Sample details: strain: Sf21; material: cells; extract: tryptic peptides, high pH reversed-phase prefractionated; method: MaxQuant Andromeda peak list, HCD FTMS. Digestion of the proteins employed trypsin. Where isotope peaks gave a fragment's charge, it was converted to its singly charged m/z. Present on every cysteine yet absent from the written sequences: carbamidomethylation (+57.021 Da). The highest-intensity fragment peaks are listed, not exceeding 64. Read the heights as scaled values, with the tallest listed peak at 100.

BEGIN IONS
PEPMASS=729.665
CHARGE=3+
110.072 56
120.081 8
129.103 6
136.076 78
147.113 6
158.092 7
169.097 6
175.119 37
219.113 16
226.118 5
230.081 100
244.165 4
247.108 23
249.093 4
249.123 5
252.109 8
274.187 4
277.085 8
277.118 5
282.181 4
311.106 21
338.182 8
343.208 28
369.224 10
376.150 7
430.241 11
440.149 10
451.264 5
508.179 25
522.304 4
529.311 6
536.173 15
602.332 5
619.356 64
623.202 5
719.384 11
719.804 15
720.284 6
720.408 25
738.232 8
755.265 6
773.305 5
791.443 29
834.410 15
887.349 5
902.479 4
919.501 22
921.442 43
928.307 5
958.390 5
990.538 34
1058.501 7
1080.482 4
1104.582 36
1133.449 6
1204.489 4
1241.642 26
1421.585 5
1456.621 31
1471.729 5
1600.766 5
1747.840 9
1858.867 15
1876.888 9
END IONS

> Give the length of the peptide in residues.
Length: 18 residues.

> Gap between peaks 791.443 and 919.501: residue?
For a gap of 128.058, the match is glutamine (Q), with residue mass 128.059.

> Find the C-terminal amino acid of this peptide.
Arginine, written R.

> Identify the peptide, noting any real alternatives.
YM(+15.99)EFETEHNAQATPAIYR, probability 99%

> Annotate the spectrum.
175.119 is y1; 338.182 is y2; 451.264 is y3; 522.304 is y4; 619.356 is y5; 720.408 is y6; 791.443 is y7; 919.501 is y8; 990.538 is y9; 1104.582 is y10; 1241.642 is y11; 1471.729 is y13; 1600.766 is y14; 1747.840 is y15; 1876.888 is y16; 311.106 is b2; 440.149 is b3; 158.092 is y1-NH3; 602.332 is y5-NH3; 902.479 is y8-NH3; 1858.867 is y16-H2O; 247.108 is b2-CH4SO; 376.150 is b3-CH4SO; 1133.449 is b9-CH4SO; 1204.489 is b10-CH4SO; 169.097 is int(PA); 249.093 is int(M(+15.99)E-CO); 249.123 is int(EF-CO); 252.109 is int(HN); 277.085 is int(M(+15.99)E); 277.118 is int(EF); 282.181 is int(PAI); 110.072 is immonium H; 120.081 is immonium F; 136.076 is immonium Y

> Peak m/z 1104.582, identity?
For m/z 1104.582, the assignment is y10: the last 10 residues (NAQATPAIYR), charge 1+.